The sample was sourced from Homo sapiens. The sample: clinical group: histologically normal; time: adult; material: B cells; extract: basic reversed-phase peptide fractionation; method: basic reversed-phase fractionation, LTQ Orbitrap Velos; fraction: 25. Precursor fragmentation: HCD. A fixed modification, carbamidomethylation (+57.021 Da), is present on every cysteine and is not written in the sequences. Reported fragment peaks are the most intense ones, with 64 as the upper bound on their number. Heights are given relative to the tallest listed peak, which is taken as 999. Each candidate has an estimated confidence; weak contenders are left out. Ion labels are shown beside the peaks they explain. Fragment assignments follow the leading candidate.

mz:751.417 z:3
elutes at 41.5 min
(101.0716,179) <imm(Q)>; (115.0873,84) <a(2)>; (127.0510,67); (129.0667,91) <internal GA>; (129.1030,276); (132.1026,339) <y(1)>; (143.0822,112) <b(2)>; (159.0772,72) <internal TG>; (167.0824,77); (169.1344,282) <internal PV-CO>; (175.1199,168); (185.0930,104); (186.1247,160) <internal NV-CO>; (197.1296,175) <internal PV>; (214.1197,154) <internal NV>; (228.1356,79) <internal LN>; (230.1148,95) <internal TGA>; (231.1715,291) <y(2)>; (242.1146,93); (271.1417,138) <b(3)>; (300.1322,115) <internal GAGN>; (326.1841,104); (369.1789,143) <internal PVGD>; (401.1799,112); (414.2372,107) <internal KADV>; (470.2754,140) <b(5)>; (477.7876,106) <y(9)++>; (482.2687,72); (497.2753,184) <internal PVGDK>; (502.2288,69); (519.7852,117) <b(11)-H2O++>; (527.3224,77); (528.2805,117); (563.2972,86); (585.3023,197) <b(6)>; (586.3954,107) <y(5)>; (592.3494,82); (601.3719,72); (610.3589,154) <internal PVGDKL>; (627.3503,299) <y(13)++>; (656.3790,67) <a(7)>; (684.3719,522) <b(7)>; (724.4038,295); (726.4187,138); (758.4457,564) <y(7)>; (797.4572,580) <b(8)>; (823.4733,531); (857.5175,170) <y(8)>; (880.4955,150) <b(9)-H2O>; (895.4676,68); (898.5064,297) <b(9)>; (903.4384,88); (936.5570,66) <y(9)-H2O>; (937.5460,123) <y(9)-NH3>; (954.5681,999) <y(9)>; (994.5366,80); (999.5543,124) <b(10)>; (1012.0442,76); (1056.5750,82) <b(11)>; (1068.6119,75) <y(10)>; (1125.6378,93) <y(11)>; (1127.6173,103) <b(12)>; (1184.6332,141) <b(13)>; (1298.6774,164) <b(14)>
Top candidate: AAQKADVLTTGAGNPVGDKLNVI, 99%
PTMs: none; Matched intensity: 74%; Protein's organism: Homo sapiens; Precursor neutral mass: 2251.229 Da; Stretches of unproven order: K4-A5, G17-D18, K19-N21